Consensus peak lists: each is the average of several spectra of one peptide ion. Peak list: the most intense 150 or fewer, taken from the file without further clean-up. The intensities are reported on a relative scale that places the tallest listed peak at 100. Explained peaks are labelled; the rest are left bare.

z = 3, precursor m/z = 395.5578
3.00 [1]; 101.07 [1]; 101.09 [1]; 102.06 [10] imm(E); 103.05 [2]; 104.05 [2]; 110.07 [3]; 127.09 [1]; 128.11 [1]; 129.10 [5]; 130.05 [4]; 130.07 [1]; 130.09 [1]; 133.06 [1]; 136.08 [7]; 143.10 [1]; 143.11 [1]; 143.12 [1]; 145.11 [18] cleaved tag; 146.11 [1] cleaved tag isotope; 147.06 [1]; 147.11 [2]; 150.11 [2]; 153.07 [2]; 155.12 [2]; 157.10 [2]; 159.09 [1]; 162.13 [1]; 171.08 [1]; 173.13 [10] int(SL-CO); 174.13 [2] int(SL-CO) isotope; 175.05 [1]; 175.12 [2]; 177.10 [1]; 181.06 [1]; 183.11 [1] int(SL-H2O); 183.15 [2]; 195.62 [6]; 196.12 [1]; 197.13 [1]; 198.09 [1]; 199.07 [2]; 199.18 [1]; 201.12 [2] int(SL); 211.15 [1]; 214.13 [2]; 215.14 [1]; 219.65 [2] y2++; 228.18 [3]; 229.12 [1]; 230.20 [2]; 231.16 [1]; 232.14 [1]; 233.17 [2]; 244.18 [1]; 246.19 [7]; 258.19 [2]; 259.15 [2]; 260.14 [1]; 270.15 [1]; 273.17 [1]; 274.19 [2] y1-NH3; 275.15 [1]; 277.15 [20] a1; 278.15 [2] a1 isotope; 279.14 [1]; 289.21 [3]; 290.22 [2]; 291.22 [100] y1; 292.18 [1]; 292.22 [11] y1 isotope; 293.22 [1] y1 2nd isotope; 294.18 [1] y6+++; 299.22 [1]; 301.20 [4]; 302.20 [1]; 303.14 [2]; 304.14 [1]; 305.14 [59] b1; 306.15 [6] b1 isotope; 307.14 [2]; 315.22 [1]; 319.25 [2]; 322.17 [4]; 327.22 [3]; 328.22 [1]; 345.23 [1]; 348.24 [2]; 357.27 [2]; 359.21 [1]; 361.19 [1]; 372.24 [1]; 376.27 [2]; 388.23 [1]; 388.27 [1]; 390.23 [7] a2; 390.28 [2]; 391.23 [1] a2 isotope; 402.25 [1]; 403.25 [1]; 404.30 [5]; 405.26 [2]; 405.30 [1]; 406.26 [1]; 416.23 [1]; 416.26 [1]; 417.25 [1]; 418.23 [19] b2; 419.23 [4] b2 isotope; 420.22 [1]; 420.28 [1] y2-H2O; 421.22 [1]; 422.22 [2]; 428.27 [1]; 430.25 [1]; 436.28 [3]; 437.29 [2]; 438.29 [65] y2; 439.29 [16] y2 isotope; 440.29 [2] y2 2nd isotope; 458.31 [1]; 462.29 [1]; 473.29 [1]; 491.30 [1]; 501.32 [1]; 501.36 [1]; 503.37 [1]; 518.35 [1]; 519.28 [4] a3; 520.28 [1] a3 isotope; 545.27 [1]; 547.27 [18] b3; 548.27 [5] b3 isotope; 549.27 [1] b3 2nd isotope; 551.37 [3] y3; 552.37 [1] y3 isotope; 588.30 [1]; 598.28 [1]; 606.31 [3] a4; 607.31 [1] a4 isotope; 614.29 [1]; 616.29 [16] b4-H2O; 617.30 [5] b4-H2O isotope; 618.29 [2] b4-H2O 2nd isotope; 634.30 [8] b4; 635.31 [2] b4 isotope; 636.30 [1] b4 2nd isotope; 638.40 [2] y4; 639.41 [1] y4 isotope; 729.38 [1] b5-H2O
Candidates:
1. [+144.1021]-C[+57.0215]IESLFK[+144.1021] [0.99]
Mods: an iTRAQ 4-plex tag on the N-terminus, carbamidomethylation on C1 and an iTRAQ 4-plex tag on K7
Elemental formula: C48[13C]6H89N11[15N]2O14S
Order not fixed by the main ion series: none

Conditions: Sample organism: Plasmodium falciparum. Fragmented by HCD.